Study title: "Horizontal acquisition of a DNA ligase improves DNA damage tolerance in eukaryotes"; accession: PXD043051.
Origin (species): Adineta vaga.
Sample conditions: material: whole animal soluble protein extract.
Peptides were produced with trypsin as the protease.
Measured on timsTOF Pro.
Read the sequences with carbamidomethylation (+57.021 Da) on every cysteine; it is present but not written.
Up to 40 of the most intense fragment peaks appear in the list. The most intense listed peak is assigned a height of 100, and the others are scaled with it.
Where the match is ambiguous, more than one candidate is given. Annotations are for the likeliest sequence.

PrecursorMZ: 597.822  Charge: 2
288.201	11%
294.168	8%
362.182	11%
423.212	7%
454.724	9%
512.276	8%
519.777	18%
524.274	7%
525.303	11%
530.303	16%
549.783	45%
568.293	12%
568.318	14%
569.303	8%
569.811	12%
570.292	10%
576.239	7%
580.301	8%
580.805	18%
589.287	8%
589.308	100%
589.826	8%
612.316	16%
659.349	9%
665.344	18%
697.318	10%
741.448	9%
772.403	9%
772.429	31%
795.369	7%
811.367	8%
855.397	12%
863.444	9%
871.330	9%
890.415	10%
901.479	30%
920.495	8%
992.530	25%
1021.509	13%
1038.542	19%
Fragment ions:
* 288.201 = y2 +LR
* 530.303 = y4 +NQ
* 659.349 = y5 +E
* 772.429 = y6 +L
* 901.479 = y7 +E
* 1038.542 = y8 +H
* 519.777 = y8 2+
* 294.168 = b2 +RH
* 423.212 = b3 +E
* 665.344 = b5 +LE
* 1021.509 = y8-NH3
* 890.415 = b7-NH3
* 589.308 = prec-NH3 2+
Call: RHELENQLR
Certainty: secure
Elemental formula: C49H83N19O16
Cleavages seen: 6 of 8
Measured neutral mass: 1193.629 Da